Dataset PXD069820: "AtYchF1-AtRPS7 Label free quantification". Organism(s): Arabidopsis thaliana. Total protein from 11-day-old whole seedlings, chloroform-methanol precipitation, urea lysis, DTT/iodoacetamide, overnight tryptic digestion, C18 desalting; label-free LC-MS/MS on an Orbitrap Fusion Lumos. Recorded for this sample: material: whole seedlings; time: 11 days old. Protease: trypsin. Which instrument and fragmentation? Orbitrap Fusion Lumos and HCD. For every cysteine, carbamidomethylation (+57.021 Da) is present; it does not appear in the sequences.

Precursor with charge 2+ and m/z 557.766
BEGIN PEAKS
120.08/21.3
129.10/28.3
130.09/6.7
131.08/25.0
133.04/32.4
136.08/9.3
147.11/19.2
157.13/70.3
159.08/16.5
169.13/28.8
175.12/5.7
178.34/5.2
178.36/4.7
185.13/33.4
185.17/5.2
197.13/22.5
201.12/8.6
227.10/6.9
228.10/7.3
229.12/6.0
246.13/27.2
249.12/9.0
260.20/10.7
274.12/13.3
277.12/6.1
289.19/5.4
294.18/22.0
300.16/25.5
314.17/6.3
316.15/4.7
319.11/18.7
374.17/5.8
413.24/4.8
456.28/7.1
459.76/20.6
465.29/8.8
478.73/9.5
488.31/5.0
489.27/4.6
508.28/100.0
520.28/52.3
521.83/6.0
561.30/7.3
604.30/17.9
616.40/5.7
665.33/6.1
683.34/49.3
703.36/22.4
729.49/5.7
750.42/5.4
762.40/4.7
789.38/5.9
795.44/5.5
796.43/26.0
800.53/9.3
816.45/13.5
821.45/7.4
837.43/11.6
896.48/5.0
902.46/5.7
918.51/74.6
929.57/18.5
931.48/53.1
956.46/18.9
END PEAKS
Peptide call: SACIYPEFK (almost certain)
Formula: C51H75N11O15S
Intensity explained: 33%
Cleavages seen: 6 of 8
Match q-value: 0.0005
Source protein: GDP-mannose 3,5-epimerase (At5g28840, Q93VR3)
Protein positions: 143-151
Observed mass: 1113.517 Da
Marked peaks: 147.11 = y1 +K | 294.18 = y2 +F | 520.28 = y4 +PE | 683.34 = y5 +Y | 796.43 = y6 +I | 956.46 = y7 +C | 478.73 = y7 2+ | 159.08 = b2 +SA | 319.11 = b3 +C | 129.10 = y1-H2O | 130.09 = y1-NH3 | 665.33 = y5-H2O | 131.08 = a2 | 374.17 = int PEF | 120.08 = imm. F | 133.04 = imm. C(cam) | 136.08 = imm. Y